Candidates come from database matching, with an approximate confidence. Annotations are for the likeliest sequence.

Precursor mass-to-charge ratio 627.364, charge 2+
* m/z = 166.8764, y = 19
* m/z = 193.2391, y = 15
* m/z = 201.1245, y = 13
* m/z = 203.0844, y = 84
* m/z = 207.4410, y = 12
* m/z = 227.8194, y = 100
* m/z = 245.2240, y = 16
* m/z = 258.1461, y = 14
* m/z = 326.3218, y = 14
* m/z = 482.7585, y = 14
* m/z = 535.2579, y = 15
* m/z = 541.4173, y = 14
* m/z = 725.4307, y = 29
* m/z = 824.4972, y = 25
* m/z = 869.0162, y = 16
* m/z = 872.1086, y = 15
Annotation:
201.1245,b2
725.4307,y7
824.4972,y8
Proposed peptide: LSTQVGAHSLLK (prob. 0.90)
Modifications: none | Calculated monoisotopic mass: 1252.7139 Da | Bonds covered: 3 of 11 | Neutral mass: 1252.713 Da | Order not fixed by the main ion series: L1-S2, T3-Q4, G6-K12

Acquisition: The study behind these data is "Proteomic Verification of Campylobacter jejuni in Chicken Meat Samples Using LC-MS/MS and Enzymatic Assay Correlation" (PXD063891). Digestion was done with trypsin. Instrument of acquisition: Orbitrap Exploris 240.